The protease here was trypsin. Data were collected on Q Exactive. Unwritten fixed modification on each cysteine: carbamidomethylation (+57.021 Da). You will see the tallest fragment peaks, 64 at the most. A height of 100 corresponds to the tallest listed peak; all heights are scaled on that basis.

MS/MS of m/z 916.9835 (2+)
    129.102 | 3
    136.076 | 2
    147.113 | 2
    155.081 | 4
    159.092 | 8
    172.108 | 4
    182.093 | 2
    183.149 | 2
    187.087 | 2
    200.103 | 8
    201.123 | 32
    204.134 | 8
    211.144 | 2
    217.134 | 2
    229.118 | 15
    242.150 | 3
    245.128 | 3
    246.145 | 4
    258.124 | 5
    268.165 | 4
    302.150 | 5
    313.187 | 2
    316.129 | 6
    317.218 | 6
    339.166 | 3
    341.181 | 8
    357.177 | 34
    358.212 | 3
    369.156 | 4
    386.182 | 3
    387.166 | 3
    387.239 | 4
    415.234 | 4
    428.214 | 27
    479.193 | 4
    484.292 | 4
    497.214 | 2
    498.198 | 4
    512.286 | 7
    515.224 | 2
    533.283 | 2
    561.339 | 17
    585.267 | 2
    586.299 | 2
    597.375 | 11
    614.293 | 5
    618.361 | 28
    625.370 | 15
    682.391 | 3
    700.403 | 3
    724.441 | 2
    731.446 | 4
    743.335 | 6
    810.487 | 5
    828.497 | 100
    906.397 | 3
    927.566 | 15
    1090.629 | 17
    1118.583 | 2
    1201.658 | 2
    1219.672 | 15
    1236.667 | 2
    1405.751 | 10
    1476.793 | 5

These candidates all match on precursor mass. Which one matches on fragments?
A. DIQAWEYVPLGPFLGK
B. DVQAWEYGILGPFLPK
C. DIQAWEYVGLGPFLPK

Candidate A.

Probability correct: 99%
Fragment matches:
828.497  y8
357.177  b3
201.123  a2
618.361  y6
428.214  b4
561.339  y5
1090.629  y10
927.566  y9
229.118  b2
625.370  internal PLGPFL
1219.672  y11
1405.751  y12
200.103  internal QA
159.092  imm. W
204.134  y2
512.286  internal PLGPF
743.335  b6
316.129  internal WE
317.218  y3
614.293  b5
258.124  internal AW
302.150  internal GPF
1476.793  y13
415.234  internal LGPF
172.108  internal QA-CO
479.193  internal WEY
155.081  internal GP
369.156  internal AWE-H2O
268.165  internal PLG
731.446  y7
387.166  internal AWE
129.102  y1-H2O
906.397  b7
245.128  internal PF
358.212  internal PFL
339.166  b3-H2O
242.150  internal IQ
386.182  internal QAW
211.144  internal PL
313.187  internal IQA
136.076  imm. Y
1201.658  y11-H2O
586.299  a5
147.113  y1
515.224  internal QAWE
217.134  internal PF-CO
183.149  internal PL-CO